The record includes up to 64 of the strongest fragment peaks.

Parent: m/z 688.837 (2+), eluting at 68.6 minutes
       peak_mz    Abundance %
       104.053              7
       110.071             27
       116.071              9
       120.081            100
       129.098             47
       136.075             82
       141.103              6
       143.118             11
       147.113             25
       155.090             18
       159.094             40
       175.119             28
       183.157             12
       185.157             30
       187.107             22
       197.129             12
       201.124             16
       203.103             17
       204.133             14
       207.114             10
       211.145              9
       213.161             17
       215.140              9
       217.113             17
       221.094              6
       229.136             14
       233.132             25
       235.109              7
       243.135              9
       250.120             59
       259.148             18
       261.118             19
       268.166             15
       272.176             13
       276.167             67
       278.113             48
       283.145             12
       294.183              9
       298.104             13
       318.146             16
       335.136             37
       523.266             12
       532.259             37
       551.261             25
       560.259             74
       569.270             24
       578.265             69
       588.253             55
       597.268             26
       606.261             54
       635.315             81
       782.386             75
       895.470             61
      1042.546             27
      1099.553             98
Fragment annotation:
- 175.119: y1 +R
- 276.167: y2 +T
- 635.315: y5 +PFD
- 782.386: y6 +F
- 895.470: y7 +L
- 1042.546: y8 +F
- 1099.553: y9 +G
- 278.113: b2 +NY
- 335.136: b3 +G
- 578.265: b5-NH3
- 250.120: a2
- 221.094: int. YG
- 120.081: immonium F
- 136.075: immonium Y
Call: NYGFLFPFDTR
Match probability: 0.99
Mods: none
Bond coverage: 7 of 10
Precursor neutral mass: 1375.659 Da

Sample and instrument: Digestion: trypsin.